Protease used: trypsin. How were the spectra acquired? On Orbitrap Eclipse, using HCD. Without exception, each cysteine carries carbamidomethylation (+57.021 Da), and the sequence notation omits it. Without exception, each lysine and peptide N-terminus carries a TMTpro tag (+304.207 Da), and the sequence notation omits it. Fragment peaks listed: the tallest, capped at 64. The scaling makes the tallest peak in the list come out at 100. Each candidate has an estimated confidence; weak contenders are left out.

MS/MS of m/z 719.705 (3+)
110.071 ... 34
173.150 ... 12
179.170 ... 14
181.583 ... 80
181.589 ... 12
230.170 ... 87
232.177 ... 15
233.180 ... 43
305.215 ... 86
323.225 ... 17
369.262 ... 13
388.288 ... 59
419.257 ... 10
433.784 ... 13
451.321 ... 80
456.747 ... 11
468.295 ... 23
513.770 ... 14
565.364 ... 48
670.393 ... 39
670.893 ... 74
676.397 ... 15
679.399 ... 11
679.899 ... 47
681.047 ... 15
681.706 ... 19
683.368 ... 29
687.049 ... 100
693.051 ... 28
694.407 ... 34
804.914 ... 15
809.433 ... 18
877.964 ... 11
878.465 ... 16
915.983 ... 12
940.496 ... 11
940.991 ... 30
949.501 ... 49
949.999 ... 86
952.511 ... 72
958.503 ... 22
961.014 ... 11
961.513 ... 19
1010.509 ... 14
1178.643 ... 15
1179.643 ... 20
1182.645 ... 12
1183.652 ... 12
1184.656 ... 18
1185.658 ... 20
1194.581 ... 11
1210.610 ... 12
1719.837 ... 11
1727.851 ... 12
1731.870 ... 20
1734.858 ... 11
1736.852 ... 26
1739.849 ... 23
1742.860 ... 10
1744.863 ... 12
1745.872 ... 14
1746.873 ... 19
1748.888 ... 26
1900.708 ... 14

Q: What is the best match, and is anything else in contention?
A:
* KES(ph)NSNDENK | 99%

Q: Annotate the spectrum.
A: 305.215: tag ion; 369.262: b1^2; 433.784: b2^2; 451.321: y1; 468.295: b3-H3PO4^2; 565.364: y2; 676.397: y3-H2O; 683.368: b7-H3PO4^2; 687.049: p-H3PO4^3; 694.407: y3; 804.914: b9-H3PO4^2; 809.433: y4; 1010.509: y6

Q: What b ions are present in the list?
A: b1 and b2.

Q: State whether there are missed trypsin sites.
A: Uncut after K1; total 1.

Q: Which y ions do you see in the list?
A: y1, y2, y3, y4 and y6.